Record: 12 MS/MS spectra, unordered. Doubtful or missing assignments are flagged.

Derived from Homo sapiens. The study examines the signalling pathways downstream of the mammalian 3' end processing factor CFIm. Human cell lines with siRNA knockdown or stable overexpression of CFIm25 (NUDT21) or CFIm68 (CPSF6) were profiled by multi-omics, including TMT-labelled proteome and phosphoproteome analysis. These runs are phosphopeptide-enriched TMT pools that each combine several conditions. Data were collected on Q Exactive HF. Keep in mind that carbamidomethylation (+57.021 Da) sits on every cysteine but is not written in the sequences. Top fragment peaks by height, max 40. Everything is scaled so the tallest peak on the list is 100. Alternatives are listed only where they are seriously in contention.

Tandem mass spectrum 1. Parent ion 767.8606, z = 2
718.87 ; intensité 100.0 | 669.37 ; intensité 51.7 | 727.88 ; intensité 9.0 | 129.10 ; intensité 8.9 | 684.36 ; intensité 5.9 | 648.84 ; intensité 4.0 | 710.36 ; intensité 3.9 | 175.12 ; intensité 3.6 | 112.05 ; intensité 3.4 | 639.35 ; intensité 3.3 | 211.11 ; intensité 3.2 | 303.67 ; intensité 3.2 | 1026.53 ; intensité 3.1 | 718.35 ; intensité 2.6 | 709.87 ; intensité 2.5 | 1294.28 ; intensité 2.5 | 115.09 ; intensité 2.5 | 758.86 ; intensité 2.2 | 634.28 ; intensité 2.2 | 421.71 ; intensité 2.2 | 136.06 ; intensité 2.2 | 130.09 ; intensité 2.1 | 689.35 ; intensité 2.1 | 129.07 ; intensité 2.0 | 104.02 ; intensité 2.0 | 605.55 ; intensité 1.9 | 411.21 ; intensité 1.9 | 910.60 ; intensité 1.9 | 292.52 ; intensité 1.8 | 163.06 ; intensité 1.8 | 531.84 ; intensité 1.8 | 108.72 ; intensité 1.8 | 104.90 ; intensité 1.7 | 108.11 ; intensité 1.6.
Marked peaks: no assignments
Assignment: none found

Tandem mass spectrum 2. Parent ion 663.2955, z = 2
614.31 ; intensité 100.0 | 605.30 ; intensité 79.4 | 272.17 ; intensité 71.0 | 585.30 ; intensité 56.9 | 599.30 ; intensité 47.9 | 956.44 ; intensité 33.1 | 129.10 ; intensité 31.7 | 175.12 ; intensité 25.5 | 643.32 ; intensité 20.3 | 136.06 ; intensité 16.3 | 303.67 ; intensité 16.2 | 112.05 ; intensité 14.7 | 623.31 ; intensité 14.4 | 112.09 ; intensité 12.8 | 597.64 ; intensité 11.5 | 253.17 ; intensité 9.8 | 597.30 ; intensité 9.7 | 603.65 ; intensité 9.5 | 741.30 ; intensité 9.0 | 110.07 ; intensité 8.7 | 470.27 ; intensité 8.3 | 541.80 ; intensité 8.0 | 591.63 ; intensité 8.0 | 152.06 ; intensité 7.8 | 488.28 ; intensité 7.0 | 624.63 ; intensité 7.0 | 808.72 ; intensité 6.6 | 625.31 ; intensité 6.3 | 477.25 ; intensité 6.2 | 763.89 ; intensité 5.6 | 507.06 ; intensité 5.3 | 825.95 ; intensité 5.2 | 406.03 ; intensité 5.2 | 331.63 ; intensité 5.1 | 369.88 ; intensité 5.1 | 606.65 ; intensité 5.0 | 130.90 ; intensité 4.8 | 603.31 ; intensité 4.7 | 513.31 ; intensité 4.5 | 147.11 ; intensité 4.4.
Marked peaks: no assignments
Assignment: not identified

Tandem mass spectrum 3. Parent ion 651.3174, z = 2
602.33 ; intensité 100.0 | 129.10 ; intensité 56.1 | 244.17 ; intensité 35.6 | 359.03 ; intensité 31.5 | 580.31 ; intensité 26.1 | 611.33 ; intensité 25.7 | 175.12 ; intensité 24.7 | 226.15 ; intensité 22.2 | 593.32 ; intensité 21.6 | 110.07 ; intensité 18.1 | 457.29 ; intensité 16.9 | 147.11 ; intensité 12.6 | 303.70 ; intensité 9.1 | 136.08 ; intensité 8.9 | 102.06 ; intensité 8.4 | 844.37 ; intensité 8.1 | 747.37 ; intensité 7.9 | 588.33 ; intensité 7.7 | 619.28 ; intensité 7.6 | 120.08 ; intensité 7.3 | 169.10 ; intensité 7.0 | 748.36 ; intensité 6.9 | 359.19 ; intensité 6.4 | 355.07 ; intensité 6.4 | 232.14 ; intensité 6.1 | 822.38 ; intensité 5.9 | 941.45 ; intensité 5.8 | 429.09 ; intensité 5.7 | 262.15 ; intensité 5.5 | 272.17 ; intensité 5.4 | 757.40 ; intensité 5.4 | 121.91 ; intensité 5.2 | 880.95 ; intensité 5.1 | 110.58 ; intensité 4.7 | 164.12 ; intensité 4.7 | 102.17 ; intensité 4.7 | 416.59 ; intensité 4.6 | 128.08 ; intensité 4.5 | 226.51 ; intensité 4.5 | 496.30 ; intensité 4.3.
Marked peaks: no assignments
Assignment: unidentified

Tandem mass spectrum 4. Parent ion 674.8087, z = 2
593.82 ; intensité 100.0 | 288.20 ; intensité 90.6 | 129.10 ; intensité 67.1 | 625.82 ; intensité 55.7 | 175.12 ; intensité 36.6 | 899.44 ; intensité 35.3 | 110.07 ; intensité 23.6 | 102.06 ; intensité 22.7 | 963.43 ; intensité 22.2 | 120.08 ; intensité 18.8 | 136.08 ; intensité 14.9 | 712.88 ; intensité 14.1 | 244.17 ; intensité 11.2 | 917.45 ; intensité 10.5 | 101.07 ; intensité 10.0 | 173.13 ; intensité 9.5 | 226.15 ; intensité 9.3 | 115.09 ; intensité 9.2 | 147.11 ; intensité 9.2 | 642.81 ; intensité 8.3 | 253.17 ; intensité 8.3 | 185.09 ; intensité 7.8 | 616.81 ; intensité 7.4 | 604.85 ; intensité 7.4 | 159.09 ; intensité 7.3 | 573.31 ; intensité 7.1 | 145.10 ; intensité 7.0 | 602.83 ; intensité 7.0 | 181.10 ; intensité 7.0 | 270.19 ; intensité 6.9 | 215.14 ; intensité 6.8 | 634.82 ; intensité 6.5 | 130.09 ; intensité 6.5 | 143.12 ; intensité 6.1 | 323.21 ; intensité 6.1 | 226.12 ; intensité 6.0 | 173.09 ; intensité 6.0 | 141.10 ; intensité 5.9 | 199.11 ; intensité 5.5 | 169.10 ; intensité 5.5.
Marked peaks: no assignments
Assignment: unassigned

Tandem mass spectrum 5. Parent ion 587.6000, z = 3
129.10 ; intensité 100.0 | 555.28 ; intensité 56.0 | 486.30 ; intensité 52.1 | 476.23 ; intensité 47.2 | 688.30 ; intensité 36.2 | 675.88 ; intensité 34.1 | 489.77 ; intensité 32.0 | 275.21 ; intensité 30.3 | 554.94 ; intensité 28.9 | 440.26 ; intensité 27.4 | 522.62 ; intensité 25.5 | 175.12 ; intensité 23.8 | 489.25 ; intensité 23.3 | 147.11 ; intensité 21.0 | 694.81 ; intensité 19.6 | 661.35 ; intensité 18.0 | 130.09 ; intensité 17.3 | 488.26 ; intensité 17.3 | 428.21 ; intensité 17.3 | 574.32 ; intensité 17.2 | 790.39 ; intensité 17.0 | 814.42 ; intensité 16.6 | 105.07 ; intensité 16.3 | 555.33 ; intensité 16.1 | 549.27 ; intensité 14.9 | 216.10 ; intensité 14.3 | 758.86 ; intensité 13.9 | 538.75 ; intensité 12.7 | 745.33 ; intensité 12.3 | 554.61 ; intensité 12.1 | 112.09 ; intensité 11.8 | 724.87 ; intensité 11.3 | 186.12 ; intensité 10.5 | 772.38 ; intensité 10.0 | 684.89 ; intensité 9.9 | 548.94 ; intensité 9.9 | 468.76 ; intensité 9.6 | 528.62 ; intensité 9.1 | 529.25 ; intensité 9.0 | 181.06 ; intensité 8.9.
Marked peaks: 147.11 y1 +K | 275.21 y2 +K | 574.32 y5 +PSD | 661.35 y6 +S | 790.39 y7 +E | 488.26 y9^2 +GK | 129.10 y1-18 | 130.09 y1-17 | 772.38 y7-18 | 476.23 b4-98 | 688.30 b6-98 | 745.33 b7-98 | 694.81 b13-98^2 | 758.86 b14-98^2 | 554.94 precursor-98^3 | 428.21 internal PSDK | 112.09 Imm-R-17 | 555.28 precursor-98^3+i
Assignment: RSYS(+79.97)PDGKESPSDKK - 0.90; RS(+79.97)YSPDGKESPSDKK - 0.10
Formula: C70H114N21O30P
Intensity explained: 55%

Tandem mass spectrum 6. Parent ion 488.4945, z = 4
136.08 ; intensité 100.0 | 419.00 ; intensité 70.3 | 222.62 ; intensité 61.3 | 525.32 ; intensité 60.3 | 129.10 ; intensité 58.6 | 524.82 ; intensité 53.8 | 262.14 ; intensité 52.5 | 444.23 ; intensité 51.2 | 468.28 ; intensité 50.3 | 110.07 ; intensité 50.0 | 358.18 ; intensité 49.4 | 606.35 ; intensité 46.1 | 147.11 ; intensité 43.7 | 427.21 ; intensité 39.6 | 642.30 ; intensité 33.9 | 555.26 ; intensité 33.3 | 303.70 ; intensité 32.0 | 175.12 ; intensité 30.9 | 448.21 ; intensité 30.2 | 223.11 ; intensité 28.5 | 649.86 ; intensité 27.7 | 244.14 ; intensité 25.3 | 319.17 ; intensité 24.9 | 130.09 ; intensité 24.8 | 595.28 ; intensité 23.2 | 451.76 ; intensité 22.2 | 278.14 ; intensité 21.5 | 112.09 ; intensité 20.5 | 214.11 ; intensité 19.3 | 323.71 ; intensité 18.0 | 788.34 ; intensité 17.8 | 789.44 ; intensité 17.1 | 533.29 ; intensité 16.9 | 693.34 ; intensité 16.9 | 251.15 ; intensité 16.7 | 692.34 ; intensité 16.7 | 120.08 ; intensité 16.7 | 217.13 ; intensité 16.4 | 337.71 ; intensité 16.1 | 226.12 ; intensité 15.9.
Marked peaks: 147.11 y1 +K | 262.14 y2 +D | 468.28 y8^2 | 524.82 y9^2 +I | 606.35 y10^2 +Y | 649.86 y11^2 +S | 244.14 b2 +RS | 358.18 b3 +N | 129.10 y1-18 | 130.09 y1-17 | 427.21 b4-98 | 214.11 b4-98^2 | 555.26 b5-98 | 278.14 b5-98^2 | 642.30 b6-98 | 251.15 internal IH | 110.07 Imm-H | 112.09 Imm-R-17 | 136.08 Imm-Y | 525.32 y9^2+i
Assignment: RSNS(+79.97)QSYIGRPIHLDK - 0.90; RS(+79.97)NSQSYIGRPIHLDK - 0.05
Formula: C80H132N27O28P
Intensity explained: 60%

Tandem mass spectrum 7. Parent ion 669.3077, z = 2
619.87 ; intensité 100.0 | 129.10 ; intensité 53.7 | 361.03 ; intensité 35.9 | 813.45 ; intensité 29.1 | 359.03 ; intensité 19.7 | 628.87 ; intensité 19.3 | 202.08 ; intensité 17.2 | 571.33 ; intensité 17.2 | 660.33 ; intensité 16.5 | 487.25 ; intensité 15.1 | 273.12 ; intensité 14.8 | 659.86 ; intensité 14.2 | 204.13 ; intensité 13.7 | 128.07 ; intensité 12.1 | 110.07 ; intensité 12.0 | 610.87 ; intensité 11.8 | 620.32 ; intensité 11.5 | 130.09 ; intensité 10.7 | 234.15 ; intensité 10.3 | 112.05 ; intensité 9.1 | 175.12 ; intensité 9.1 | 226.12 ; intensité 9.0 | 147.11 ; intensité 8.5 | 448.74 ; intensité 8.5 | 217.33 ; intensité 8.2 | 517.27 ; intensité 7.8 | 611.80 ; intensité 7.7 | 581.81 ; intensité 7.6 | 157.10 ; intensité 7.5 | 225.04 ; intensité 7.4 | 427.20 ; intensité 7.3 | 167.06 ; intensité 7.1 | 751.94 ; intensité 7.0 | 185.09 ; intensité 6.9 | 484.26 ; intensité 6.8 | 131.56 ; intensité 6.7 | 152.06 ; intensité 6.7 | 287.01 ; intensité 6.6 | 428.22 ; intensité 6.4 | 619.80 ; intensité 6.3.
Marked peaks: 147.11 y1 +K | 204.13 y2 +G | 487.25 y5 +GPE | 813.45 y8 +PTK | 202.08 b2 +SN | 273.12 b3 +A | 129.10 y1-18 | 130.09 y1-17 | 448.74 y9-98^2 | 484.26 y10-98^2 | 427.20 b5-98 | 620.32 precursor-98^2
Assignment: SNAAT(+79.97)PTKGPEGK - 0.99
Formula: C52H89N16O23P
Intensity explained: 33%

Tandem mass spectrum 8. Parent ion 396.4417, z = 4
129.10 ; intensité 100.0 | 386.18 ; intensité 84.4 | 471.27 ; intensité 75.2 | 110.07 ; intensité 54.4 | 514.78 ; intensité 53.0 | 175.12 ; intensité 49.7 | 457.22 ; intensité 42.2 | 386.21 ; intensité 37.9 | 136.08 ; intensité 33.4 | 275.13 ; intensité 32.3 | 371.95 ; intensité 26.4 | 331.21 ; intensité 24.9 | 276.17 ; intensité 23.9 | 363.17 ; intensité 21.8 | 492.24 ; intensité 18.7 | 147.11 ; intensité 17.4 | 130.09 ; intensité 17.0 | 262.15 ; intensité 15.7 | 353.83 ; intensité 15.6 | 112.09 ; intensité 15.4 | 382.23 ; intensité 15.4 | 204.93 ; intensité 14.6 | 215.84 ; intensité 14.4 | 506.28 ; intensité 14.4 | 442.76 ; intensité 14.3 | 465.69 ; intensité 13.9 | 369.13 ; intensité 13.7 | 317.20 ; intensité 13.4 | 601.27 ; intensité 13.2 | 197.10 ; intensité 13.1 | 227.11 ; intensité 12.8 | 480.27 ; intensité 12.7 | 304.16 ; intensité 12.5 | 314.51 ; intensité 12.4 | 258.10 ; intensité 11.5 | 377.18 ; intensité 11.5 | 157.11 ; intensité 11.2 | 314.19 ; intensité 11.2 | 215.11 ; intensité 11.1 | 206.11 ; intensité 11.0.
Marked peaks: 175.12 y1 +R | 304.16 y2 +E | 386.18 b4 | 457.22 b5 +A | 601.27 b7 +SG | 157.11 y1-18 | 386.21 y6-98^2 | 442.76 y7-98^2 | 471.27 y8-98^2 | 514.78 y9-98^2 | 197.10 b2-17 | 371.95 precursor-98^4 | 112.09 Imm-R-17
Assignment: GRGDASGLKRNS(+79.97)ER - 0.98
Formula: C58H104N25O25P
Intensity explained: 44%

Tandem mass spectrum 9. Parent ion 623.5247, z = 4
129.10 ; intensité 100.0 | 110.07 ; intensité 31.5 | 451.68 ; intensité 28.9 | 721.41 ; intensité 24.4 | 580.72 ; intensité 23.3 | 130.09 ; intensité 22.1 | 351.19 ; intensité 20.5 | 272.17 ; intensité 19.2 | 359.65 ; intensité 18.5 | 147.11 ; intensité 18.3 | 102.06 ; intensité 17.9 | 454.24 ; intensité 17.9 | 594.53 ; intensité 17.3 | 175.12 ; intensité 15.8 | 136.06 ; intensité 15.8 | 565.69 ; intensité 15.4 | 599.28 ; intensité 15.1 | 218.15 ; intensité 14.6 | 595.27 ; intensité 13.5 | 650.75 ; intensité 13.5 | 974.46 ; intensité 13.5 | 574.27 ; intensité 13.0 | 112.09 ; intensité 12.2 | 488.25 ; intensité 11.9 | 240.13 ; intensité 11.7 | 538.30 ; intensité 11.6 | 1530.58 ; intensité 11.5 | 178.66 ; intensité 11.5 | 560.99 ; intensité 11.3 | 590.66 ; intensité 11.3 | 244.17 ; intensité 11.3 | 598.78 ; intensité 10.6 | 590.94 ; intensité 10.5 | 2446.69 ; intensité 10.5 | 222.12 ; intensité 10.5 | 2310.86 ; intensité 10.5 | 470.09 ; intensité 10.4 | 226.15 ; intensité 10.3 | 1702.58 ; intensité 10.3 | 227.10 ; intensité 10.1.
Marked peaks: no assignments
Assignment: no confident match

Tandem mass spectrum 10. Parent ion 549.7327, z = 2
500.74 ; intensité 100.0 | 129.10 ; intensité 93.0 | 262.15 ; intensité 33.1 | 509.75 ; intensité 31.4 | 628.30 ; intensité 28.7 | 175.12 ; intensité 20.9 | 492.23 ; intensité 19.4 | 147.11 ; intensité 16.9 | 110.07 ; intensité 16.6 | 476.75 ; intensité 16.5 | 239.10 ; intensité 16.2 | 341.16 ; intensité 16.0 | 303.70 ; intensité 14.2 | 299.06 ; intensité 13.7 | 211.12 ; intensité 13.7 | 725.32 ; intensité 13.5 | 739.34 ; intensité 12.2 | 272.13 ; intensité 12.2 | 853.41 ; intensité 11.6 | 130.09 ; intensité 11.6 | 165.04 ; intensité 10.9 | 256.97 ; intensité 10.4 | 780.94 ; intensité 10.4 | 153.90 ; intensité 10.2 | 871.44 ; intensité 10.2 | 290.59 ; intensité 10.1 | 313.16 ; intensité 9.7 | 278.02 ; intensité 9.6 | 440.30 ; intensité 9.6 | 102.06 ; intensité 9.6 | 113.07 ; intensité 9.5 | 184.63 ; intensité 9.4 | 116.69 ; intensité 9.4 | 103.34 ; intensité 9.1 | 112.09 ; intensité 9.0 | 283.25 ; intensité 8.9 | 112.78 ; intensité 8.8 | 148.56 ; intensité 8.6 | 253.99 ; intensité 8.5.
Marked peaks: no assignments
Assignment: no confident match

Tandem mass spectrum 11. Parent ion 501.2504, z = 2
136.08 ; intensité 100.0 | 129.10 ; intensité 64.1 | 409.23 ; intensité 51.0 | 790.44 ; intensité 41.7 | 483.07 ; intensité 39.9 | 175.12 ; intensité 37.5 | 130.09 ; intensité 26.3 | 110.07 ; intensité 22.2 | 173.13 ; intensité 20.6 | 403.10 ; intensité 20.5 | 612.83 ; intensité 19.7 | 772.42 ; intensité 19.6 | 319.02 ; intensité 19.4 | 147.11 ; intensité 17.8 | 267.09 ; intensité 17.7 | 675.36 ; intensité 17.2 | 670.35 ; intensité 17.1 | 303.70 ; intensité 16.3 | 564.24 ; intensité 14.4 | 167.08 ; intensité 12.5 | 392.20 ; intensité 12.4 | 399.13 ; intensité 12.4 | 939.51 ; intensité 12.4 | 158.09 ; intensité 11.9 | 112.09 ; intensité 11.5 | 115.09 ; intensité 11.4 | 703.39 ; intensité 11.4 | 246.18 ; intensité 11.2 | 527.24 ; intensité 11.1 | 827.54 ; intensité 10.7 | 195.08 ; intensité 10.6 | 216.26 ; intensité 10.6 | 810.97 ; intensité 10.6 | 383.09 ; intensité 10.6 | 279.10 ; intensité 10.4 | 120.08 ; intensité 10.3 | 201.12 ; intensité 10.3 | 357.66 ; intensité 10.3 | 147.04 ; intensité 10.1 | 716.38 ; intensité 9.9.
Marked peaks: 147.11 y1 +K | 246.18 y2 +V | 201.12 b2 +IS | 129.10 y1-18 | 130.09 y1-17 | 703.39 y7-98 | 790.44 y8-98 | 173.13 a2
Assignment: ISS(+79.97)TSSLVK - 0.55; ISST(+79.97)SSLVK - 0.20; ISSTS(+79.97)SLVK - 0.10; ISSTSS(+79.97)LVK - 0.10

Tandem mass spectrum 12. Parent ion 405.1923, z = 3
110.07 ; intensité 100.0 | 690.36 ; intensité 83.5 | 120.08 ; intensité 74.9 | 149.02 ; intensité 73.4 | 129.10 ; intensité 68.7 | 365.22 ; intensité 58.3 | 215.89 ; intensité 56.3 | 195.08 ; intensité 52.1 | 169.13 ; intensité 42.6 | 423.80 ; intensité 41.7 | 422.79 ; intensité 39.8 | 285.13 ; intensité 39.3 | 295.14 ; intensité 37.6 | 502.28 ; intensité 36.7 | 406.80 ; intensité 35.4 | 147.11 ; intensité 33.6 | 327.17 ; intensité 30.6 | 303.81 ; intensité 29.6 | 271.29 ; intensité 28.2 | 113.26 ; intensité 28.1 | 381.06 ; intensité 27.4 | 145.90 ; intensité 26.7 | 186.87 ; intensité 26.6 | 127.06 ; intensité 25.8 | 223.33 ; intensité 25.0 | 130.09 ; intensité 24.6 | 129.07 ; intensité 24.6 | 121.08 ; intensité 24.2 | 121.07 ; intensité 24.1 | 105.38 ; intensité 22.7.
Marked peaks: no assignments
Assignment: no reliable match